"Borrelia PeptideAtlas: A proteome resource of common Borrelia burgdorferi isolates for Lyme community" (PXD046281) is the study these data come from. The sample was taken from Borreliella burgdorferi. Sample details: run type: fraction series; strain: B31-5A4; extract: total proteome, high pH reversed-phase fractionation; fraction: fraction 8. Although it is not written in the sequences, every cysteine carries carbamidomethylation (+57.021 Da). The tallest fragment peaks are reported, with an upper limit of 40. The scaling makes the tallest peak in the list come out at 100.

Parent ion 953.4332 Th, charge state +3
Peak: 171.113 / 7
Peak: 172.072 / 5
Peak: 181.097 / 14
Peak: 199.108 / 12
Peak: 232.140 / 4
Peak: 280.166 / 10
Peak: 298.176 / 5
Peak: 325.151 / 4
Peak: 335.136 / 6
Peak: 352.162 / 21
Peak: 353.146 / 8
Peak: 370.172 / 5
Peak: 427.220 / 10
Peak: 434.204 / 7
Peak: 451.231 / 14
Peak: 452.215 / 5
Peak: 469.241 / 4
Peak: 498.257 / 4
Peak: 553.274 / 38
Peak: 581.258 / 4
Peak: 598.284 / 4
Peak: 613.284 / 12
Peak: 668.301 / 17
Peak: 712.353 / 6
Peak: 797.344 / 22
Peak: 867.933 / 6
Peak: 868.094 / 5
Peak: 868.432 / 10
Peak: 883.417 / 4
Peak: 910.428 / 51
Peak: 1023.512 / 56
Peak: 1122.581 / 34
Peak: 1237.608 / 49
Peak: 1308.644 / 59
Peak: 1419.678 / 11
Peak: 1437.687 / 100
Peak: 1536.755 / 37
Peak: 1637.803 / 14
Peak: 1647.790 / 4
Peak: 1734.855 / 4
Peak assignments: none made
Best candidate: no confident match
Neutral mass: 2857.278 Da